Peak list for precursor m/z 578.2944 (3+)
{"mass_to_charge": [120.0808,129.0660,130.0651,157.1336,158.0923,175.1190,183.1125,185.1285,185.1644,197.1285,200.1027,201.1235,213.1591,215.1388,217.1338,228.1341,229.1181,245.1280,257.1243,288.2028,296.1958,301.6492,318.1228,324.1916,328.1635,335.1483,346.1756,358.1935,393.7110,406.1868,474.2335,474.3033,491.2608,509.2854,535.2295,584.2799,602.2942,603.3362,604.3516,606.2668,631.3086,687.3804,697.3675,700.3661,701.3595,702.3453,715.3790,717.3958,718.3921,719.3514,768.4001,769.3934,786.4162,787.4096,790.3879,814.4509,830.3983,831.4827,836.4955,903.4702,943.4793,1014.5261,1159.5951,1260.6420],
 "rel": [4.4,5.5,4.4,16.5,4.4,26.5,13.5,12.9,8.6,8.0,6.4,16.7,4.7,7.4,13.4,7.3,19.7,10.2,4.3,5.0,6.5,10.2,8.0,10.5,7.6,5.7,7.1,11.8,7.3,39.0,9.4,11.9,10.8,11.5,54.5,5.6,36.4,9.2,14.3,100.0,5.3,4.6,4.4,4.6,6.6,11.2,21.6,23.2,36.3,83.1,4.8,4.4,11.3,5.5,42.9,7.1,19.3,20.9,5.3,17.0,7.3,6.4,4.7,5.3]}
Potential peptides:
* LDPFTGAQLALAEAC[+57.0215]R - confident, 99%
Calculated mass: 1731.8614 Da; Intensity explained: 64%; Cleavages seen: 13 of 15; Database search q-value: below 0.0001; Protein: Phosphoribosylformylglycinamidine synthase subunit PurL (purL, Q0RB35); Protein positions: 524-539; Residues whose order the peaks leave open: L1-D2, P3-F4
Identified fragments:
| m/z | ion |
|---|---|
| 120.08 | F immonium |
| 129.07 | GA internal |
| 157.13 | LA-CO internal |
| 158.09 | y1-NH3 |
| 175.12 | y1 |
| 185.13 | LA internal |
| 200.10 | AQ internal |
| 201.12 | a2 |
| 217.13 | PF-CO internal |
| 229.12 | b2 |
| 245.13 | PF internal |
| 257.12 | GAQ internal |
| 318.12 | y2-NH3 |
| 328.16 | PFT-H2O internal |
| 335.15 | y2 |
| 346.18 | PFT internal |
| 406.19 | y3 |
| 474.23 | PFTGA internal |
| 535.23 | y4 |
| 602.29 | PFTGAQ internal |
| 606.27 | y5 |
| 631.31 | b6 |
| 702.35 | b7 |
| 719.35 | y6 |
| 790.39 | y7 |
| 830.40 | b8 |
| 903.47 | y8 |
| 1014.53 | b10 |
| 1159.60 | y11 |
| 1260.64 | y12 |

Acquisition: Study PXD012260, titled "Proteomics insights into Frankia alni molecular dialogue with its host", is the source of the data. The sample was sourced from Frankia alni ACN14a. Sample conditions: strain: ACN14a. Peptides were produced with trypsin as the protease. The measurements were made on Q Exactive.